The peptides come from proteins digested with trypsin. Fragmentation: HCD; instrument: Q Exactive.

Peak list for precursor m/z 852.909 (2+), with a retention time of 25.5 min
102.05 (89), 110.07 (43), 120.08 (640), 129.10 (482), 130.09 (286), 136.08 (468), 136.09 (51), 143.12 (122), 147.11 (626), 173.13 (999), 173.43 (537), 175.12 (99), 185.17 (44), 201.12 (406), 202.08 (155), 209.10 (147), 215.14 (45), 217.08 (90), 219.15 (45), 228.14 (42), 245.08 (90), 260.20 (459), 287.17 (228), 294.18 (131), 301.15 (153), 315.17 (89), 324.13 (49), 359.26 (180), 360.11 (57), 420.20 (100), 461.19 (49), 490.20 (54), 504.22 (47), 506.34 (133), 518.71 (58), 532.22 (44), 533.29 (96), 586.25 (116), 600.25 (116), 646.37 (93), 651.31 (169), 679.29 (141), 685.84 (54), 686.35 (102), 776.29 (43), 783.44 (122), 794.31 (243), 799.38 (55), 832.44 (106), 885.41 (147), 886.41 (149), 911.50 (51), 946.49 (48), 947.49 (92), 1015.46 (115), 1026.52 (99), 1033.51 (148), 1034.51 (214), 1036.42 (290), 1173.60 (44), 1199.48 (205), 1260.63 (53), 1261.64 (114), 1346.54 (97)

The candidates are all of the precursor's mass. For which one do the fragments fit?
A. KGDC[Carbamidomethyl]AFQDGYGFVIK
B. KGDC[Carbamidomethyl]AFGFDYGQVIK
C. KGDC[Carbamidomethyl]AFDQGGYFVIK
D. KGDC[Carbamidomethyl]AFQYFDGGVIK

Answer: C
In terms of matched b and y ions, the counts are 15 for A, 10 for B, 19 for C and 10 for D.

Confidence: 99%
Peak identities: {"y1": 147.11, "y2": 260.20, "y3": 359.26, "y4": 506.34, "y7": 783.44, "y8": 911.50, "y9": 1026.52, "y10": 1173.60, "b3": 301.15, "b4": 461.19, "b5": 532.22, "b6": 679.29, "b7": 794.31, "b9^2+": 490.20, "b10": 1036.42, "b10^2+": 518.71, "b11": 1199.48, "b11^2+": 600.25, "b12": 1346.54, "y1-H2O": 129.10, "y1-NH3": 130.09, "a5": 504.22, "imm F": 120.08, "imm Y": 136.08}